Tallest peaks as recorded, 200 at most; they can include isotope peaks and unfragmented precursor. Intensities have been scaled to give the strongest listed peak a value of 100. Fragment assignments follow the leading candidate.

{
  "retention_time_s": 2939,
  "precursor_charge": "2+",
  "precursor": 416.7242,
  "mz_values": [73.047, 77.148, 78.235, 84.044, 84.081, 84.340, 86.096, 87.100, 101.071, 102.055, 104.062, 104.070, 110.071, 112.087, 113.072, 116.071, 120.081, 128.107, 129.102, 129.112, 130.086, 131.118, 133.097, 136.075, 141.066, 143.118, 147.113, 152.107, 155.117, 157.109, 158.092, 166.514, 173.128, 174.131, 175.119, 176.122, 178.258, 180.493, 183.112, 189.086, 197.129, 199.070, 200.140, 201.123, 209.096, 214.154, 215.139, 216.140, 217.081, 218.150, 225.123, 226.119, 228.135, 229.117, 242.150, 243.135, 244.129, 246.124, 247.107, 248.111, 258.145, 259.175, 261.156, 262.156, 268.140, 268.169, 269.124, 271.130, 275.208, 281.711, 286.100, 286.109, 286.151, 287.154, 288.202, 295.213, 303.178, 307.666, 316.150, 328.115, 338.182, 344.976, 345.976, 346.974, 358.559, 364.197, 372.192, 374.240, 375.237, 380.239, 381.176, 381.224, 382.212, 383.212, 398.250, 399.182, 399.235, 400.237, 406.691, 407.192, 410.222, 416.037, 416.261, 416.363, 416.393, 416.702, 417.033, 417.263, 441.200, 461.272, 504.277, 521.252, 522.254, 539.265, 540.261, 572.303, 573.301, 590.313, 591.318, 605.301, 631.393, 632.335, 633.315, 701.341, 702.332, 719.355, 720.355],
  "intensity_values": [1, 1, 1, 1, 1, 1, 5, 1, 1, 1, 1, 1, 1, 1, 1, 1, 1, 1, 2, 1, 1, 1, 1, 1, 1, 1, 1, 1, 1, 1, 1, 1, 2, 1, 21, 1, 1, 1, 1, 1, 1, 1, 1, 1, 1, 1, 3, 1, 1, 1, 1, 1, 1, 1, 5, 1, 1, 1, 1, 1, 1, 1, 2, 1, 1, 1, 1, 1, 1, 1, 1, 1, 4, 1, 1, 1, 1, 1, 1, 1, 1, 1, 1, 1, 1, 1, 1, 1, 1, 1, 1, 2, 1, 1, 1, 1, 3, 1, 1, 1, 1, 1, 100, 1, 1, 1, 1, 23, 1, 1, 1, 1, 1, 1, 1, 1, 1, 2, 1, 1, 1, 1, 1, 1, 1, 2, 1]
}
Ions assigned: 84.044 is immonium E-18 | 84.081 is immonium K-17 | 86.096 is immonium L/I | 87.100 is immonium L/I isotope | 102.055 is immonium E | 129.102 is y1-18 | 130.086 is y1-17 | 147.113 is y1 | 215.139 is a2 | 216.140 is a2 isotope | 225.123 is b2-18 | 243.135 is b2 | 244.129 is y2-17 | 261.156 is y2 | 374.240 is y3 | 441.200 is b4-18 | 461.272 is y4 | 590.313 is y5 | 591.318 is y5 isotope | 701.341 is y6-18 | 702.332 is y6-17 | 719.355 is y6 | 720.355 is y6 isotope
Match: LEESLNK, very high
Mods: none | Calculated monoisotopic mass: 831.4338 Da | Explained intensity: 11% | Cleavages seen: 6 of 6 | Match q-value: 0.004 | Measured neutral mass: 831.434 Da | Residues whose order the peaks leave open: none

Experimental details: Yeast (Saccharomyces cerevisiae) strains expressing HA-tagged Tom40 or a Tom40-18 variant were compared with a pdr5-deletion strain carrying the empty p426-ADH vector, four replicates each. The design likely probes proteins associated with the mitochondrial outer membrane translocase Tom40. Sample details: organism: Saccharomyces cerevisiae. Enzyme used for proteolysis: trypsin. The experiment used HCD for fragmentation.